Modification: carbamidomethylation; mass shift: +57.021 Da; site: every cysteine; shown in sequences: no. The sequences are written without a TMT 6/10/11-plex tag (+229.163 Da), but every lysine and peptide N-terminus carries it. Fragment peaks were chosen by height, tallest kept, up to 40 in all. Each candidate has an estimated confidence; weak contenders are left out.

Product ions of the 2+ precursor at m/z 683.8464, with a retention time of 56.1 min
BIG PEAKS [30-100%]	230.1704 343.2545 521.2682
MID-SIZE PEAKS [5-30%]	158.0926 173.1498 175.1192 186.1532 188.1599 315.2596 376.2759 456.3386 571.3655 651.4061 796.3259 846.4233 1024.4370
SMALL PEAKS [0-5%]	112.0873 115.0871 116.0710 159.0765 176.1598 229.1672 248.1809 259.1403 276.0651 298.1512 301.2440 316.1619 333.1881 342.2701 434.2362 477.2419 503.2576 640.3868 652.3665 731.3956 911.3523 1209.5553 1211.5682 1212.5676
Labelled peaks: [(112.0873, "Imm-R-NH3"), (158.0926, "y_1-NH3"), (159.0765, "internal TG"), (175.1192, "y_1"), (230.1704, "cleaved tag"), (259.1403, "y_2-NH3"), (276.0651, "internal DC"), (315.2596, "a_1"), (316.1619, "y_3-NH3"), (333.1881, "y_3"), (343.2545, "b_1"), (434.2362, "y_4"), (456.3386, "b_2"), (503.2576, "y_5-H2O"), (521.2682, "y_5"), (571.3655, "b_3"), (731.3956, "b_4"), (796.3259, "y_7"), (846.4233, "b_5"), (911.3523, "y_8"), (1024.4370, "y_9")]
Peptide matches:
1. ILDCDSTGTR 99%
Intensity explained: 80%; Bonds covered: 8 of 9; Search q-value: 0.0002; From protein: Uncharacterized protein (EHUX00137_LOCUS22772, A0A7S3WHE7); Precursor neutral mass: 1365.678 Da

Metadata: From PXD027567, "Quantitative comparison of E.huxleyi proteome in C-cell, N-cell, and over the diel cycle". organism=Emiliania huxleyi. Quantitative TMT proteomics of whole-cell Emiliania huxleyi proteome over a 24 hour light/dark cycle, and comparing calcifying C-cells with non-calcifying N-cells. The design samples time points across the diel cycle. Cells sonicated in SDS buffer, FASP/on-filter tryptic digest, TMT labelling, C18 desalting; nanoLC (EASY-nLC 1000, C18, 4 h gradient) on Q Exactive HF. Proteins were cut into peptides with trypsin. Fragmentation by HCD; spectra measured on Q Exactive HF.